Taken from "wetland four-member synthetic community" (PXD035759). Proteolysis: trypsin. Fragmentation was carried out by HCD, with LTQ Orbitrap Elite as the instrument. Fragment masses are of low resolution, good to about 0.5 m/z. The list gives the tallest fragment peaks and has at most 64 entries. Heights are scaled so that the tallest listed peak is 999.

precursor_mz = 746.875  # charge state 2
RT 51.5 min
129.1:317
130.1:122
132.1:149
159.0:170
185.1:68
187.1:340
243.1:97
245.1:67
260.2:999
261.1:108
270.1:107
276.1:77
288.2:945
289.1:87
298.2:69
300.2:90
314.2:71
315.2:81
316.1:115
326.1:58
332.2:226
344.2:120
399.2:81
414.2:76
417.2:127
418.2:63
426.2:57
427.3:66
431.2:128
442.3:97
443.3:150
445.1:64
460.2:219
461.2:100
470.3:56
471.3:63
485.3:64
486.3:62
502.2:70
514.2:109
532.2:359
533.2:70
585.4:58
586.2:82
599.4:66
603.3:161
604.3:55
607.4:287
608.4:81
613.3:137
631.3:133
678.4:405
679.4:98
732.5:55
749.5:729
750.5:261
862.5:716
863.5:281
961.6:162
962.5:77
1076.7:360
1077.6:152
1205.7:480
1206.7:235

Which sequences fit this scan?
{"TWEDVIAAFQNAK": 0.99}

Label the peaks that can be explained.
a_2 = 260.2, b_2 = 288.2, y_7 = 749.5, y_8 = 862.5, y_11 = 1205.7, y_6 = 678.4, y_10 = 1076.7, b_4 = 532.2, y_1-H2O = 129.1, y_5 = 607.4, y_8 isotope = 863.5, y_7 isotope = 750.5, y_11 isotope = 1206.7, y_3 = 332.2, y_4 = 460.2, immonium W = 159.0, y_9 = 961.6, a_5 = 603.3, y_10 isotope = 1077.6, y_4-NH3 = 443.3, b_5-H2O = 613.3, b_5 = 631.3, b_3 = 417.2, b_4-H2O = 514.2, b_2-H2O = 270.1, y_6 isotope = 679.4, y_4-H2O = 442.3, y_3-NH3 = 315.2, b_3-H2O = 399.2, y_5 isotope = 608.4, y_9 isotope = 962.5, y_3-H2O = 314.2, b_4 isotope = 533.2, y_7-NH3 = 732.5

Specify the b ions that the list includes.
b2, b3, b4 and b5.

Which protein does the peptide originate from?
Extracellular solute-binding protein family 1 (Ccel_2112, B8I424, Ruminiclostridium cellulolyticum), residues 201 to 213.

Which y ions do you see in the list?
y3, y4, y5, y6, y7, y8, y9, y10 and y11.

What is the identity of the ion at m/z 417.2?
For m/z 417.2, the assignment is b_3: the first 3 residues (TWE), charge 1+.